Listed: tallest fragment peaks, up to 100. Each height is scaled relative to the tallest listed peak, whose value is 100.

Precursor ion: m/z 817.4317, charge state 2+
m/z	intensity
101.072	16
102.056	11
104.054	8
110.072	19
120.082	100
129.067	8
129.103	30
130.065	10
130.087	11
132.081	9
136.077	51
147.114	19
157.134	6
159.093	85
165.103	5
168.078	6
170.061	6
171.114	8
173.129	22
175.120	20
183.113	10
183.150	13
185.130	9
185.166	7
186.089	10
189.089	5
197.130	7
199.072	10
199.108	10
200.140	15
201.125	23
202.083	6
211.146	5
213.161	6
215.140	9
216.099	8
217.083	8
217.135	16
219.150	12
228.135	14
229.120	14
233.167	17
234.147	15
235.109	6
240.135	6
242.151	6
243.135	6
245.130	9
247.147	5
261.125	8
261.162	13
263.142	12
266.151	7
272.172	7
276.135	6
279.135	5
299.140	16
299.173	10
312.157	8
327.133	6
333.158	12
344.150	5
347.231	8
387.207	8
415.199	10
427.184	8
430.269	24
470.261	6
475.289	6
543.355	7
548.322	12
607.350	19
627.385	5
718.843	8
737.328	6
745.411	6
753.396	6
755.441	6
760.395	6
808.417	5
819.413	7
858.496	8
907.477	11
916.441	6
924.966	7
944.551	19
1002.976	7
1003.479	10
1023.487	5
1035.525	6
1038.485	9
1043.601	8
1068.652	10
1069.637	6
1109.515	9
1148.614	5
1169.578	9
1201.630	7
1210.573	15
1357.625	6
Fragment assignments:
ion	m/z
y1 +K	147.114
y2 +S	234.147
y3 +I	347.231
y5 +PY	607.350
y10	1148.614
b2 +ID	229.120
b3 +W	415.199
y1-H2O	129.103
y1-NH3	130.087
a2	201.125
a3	387.207
precursor-H2O++	808.417
immonium E	102.056
immonium Y	136.077
immonium W	159.093
ID: IDWALDALEPYISK 99%
Mods: none | Calculated mass: 1632.8399 Da | Share of listed intensity explained: 27% | Bonds covered: 7 of 13 | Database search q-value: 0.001 | Organism: Candida albicans | Residues the ladder does not order: I1-D2, L5-E9, P10-Y11
Likely interfering peptide: QGFVEDVLSDLPSVK, charge 2, m/z 816.93; its peaks: b2 186.089, b3 333.158, y4 430.269, y5 543.355, y7 745.411, y8 858.496, y11 1201.630

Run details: Source organism: Candida albicans. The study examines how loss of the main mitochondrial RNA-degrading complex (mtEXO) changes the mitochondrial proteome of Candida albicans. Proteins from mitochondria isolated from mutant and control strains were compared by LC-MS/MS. Sample details: material: isolated mitochondria; extract: FASP trypsin digest. Protein cleavage by trypsin. Which instrument and fragmentation? LTQ Orbitrap Elite and HCD.